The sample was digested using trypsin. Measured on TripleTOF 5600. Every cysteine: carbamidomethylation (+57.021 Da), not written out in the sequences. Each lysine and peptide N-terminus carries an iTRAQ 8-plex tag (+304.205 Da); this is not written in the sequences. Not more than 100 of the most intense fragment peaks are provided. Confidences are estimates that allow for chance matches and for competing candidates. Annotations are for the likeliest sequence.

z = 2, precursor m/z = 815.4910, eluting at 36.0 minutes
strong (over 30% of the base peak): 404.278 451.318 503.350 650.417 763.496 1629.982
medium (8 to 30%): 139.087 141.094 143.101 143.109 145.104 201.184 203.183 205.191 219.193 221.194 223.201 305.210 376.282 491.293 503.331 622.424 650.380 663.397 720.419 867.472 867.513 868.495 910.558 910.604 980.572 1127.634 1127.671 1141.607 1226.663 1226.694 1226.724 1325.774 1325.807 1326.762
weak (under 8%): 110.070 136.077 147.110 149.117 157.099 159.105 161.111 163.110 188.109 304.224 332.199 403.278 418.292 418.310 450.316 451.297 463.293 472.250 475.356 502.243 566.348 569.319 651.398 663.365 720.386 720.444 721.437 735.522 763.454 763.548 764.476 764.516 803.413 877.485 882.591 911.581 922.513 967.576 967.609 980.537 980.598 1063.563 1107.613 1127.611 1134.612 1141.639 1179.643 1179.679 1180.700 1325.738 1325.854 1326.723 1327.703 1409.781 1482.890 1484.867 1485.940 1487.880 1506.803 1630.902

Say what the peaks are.
m/z 305.210: cleaved tag
m/z 376.282: a1
m/z 404.278: b1
m/z 451.318: y1
m/z 475.356: a2
m/z 503.350: b2
m/z 566.348: y2
m/z 622.424: a3
m/z 650.417: b3
m/z 663.397: y3
m/z 720.419: y4
m/z 763.496: b4
m/z 867.472: y5
m/z 910.558: b5
m/z 967.576: b6
m/z 980.572: y6
m/z 1127.634: y7
m/z 1179.679: b8
m/z 1226.724: y8
m/z 1629.982: p

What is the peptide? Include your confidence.
VVFIFGPDK [0.99]

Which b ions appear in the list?
b1, b2, b3, b4, b5, b6 and b8.